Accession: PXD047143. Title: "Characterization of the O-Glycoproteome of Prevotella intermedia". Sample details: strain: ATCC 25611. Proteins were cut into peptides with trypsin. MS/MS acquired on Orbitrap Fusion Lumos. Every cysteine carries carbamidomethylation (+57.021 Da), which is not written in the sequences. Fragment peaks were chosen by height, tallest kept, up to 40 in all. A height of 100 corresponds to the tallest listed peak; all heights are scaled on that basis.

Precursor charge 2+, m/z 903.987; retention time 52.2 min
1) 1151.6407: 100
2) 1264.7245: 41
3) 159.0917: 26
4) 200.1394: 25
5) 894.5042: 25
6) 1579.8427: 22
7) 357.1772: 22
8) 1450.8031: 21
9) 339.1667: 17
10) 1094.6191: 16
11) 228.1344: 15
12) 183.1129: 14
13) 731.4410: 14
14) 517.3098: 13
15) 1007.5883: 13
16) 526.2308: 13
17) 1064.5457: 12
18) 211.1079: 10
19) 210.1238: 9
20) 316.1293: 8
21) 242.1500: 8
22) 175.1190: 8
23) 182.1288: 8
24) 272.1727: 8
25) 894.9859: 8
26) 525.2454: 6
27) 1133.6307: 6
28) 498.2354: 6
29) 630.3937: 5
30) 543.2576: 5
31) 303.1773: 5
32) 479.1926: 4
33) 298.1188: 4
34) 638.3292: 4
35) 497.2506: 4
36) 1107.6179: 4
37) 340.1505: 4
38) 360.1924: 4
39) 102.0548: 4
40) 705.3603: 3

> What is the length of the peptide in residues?
15 residues in total.

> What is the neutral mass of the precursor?
Neutral mass: 1805.959 Da; formula: (m/z − 1.00728) × 2.

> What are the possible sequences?
QVEWLGSLYTITIQR - 0.99

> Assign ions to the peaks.
1151.64 → y10
1264.72 → y11
159.09 → imm W
200.14 → a2
894.50 → y7
1579.84 → y13
357.18 → b3
1450.80 → y12
339.17 → b3-H2O
1094.62 → y9
228.13 → b2
731.44 → y6
517.31 → y4
1007.59 → y8
526.23 → b4-NH3
211.11 → b2-NH3
210.12 → b2-H2O
316.13 → EW internal
175.12 → y1
894.99 → p-H2O^2
525.25 → b4-H2O
1133.63 → y10-H2O
630.39 → y5
543.26 → b4
303.18 → y2
298.12 → EW-H2O internal
638.33 → b5-H2O
340.15 → b3-NH3
102.05 → imm E
Another precursor seems to contribute: ALGIQM(+15.99)IPYVLICDGK, 2+, precursor 903.98. Ions: b3 242.15, y4 479.19, y6 705.36, y9 1064.55